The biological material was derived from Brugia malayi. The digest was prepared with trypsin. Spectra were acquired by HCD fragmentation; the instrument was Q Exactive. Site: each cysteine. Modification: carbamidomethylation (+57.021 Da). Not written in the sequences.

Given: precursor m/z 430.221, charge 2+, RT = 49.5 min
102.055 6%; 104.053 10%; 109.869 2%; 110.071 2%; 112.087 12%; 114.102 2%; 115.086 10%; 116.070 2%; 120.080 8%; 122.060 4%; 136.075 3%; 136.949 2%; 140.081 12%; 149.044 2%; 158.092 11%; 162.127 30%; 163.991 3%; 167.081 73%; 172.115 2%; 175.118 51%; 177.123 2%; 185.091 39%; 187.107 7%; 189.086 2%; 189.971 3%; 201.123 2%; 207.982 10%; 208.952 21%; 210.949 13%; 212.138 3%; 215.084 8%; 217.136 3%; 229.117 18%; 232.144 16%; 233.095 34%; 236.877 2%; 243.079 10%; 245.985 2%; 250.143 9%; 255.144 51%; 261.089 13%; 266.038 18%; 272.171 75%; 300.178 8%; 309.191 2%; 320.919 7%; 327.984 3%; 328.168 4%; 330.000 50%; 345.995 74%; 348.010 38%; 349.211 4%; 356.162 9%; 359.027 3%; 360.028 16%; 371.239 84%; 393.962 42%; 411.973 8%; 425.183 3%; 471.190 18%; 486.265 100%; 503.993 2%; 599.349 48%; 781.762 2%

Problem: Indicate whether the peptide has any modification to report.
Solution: No, there is none to report.

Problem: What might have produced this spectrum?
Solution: EMIDVPR
Assignment confidence: high

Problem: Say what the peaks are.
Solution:
102.055 a1
104.053 imm M
112.087 imm R-NH3
158.092 y1-NH3
175.118 y1
201.123 internal ID-CO
229.117 internal ID
233.095 a2
243.079 b2-H2O
255.144 y2-NH3
261.089 b2
272.171 y2
300.178 y5²⁺
356.162 b3-H2O
371.239 y3
471.190 b4-H2O
486.265 y4
599.349 y5

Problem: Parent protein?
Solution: Bm6544 (Bm6544, A0A0I9N4S2), residues 475 to 481; it is shared, with other genes numbering 2.